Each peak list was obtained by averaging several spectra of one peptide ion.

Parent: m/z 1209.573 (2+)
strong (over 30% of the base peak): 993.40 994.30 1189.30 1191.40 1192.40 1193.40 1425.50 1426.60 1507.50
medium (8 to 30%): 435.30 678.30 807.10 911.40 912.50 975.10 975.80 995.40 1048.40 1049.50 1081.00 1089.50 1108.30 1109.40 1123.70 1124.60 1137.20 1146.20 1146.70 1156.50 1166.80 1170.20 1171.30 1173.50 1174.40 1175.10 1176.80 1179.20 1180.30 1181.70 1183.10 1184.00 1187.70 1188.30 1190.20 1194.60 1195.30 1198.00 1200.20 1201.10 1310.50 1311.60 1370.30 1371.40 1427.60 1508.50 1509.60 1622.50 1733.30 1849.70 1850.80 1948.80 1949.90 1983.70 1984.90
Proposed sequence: KIIDVVQDHYVDWEQDMER
Estimated confidence: secure, 99%
PTMs: none
Explained intensity: 44%
Backbone bonds with an ion: 10 of 18
Residues whose order the peaks leave open: K1-D4, V6-Q7, Y10-V11, Q15-D16, M17-R19
Fragment assignments: 435.30 = y(3)+; 678.30 = y(5)+; 807.10 = y(6)+; 993.40 = y(7)+; 1108.30 = y(8)+; 1370.30 = y(10)+; 1507.50 = y(11)+; 1622.50 = y(12)+; 1849.70 = y(14)+; 1948.80 = y(15)+; 911.40 = b(8)+; 1048.40 = b(9)+; 1310.50 = b(11)+; 1425.50 = b(12)+; 1983.70 = b(16)+; 912.50 = b(8)+ iso1; 994.30 = y(7)+ iso1; 1109.40 = y(8)+ iso1; 1311.60 = b(11)+ iso1; 1371.40 = y(10)+ iso1; 1426.60 = b(12)+ iso1; 1508.50 = y(11)+ iso1; 1949.90 = y(15)+ iso1

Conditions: organism=Rattus norvegicus. Precursor fragmentation: CID. The fragment scans are low resolution (about ±0.5 m/z).